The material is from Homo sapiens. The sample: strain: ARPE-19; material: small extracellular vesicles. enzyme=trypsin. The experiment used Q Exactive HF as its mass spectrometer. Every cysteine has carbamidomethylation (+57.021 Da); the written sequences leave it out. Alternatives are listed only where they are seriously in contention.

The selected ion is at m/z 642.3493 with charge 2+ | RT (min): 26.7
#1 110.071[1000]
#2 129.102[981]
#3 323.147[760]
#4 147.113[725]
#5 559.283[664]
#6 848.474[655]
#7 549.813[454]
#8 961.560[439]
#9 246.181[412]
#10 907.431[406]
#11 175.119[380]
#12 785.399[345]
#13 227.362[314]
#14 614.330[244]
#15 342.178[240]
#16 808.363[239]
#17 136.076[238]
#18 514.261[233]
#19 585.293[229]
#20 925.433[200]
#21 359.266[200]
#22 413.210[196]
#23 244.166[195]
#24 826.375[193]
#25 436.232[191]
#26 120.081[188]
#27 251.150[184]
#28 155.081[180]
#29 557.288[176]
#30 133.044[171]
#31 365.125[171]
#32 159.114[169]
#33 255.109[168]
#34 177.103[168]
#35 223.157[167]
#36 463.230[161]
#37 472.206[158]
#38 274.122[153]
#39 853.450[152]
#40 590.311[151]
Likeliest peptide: NAHISDTSVIVK (confident, 99%)
Mods: none | Elemental formula: C55H94N16O19 | Precursor error: -3.2 ppm | Share of listed intensity explained: 57% | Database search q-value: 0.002 | Measured neutral mass: 1282.684 Da | Termini: one end was not made by the enzyme | Order not fixed by the main ion series: N1-A2, S5-S8
Matched peaks: 110.071 -> Imm-H; 129.102 -> y1-H2O; 147.113 -> y1; 223.157 -> internal-HI-CO; 246.181 -> y2; 251.150 -> internal-HI; 323.147 -> b3; 359.266 -> y3; 436.232 -> b4; 549.813 -> y10++; 808.363 -> b8-H2O; 826.375 -> b8; 848.474 -> y8; 907.431 -> b9-H2O; 925.433 -> b9; 961.560 -> y9